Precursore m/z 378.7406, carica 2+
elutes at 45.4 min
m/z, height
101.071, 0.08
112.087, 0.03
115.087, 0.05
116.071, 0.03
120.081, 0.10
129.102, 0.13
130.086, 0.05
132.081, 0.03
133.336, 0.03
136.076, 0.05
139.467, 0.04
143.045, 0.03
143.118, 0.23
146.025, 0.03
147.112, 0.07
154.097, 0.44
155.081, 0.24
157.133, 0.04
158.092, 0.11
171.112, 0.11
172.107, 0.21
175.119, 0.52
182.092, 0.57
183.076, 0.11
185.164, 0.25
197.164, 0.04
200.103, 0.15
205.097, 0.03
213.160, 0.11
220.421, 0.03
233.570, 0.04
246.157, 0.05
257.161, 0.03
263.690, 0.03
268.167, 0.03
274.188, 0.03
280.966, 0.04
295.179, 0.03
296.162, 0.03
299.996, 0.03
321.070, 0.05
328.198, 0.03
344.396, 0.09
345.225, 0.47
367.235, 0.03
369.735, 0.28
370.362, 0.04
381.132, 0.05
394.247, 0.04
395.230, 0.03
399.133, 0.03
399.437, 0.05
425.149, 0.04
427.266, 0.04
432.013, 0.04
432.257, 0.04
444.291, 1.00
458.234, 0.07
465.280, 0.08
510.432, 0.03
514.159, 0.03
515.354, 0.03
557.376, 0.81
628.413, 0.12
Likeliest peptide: QAIVAVR
Confidence: near certain
Formula: C33H61N11O9
Calculated mass: 755.4654 Da
Backbone bonds with an ion: 6 of 6
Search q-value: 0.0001
Source protein: Valine--tRNA ligase (valS, Q8XCB3)
Position in protein: 802-808
Observed mass: 755.467 Da
Ions assigned:
101.071 a1
112.087 imm. R-NH3
143.118 int VA-CO
158.092 y1-NH3
171.112 int VA
172.107 a2
175.119 y1
182.092 b2-H2O
183.076 b2-NH3
185.164 int IV-CO
200.103 b2
213.160 int IV
257.161 y2-NH3
274.188 y2
295.179 b3-H2O
296.162 b3-NH3
328.198 y3-NH3
345.225 y3
369.735 parent-H2O++
394.247 b4-H2O
395.230 b4-NH3
427.266 y4-NH3
444.291 y4
465.280 b5-H2O
557.376 y5
628.413 y6

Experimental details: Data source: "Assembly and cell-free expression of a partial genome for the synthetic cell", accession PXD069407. A multicistronic plasmid carrying several genes relevant to a synthetic cell, forming a partial minimal genome, was expressed in the recombinant PURE cell-free system. Sample details: material: cell-free expression reaction (PURE system); time: 16 h at 37 °C; extract: tryptic digest. Digestion enzyme: trypsin. Spectra from Q Exactive.